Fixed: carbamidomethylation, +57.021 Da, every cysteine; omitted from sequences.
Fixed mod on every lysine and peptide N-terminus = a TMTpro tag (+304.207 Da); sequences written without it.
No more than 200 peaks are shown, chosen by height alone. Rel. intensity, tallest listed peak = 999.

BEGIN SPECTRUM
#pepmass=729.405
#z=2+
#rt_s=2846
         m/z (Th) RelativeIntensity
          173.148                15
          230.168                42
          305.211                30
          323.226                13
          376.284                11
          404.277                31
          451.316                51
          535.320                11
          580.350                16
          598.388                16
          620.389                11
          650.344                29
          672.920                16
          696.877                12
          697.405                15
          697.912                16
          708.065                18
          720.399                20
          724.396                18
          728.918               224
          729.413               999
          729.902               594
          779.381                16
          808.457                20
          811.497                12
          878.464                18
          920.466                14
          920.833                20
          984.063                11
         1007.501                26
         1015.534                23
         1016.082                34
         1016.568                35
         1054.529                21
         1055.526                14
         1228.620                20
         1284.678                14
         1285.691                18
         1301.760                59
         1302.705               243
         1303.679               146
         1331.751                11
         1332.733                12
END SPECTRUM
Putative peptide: VMDEVEK [confident]
Modifications: only the fixed ones | Formula: C51[13C]14H110N10[15N]4O20S | Matched intensity: 10% | Neutral mass: 1456.795 Da
Fragment assignments: 451.32 = y1; 580.35 = y2; 808.46 = y4; 1054.53 = y6; 404.28 = b1; 535.32 = b2; 650.34 = b3; 779.38 = b4; 878.46 = b5; 1007.50 = b6; 376.28 = a1; 720.40 = parent-H2O^2; 305.21 = whole tag; 1055.53 = y6 M+1

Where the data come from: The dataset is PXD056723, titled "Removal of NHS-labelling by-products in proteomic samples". The study's record names Homo sapiens and Bos taurus. Recorded for this sample: strain: Expi293; material: cell line tryptic peptides; treatment: Tris quench. Proteins were proteolysed with trypsin. Fragment spectra were generated by HCD and measured on Orbitrap Ascend.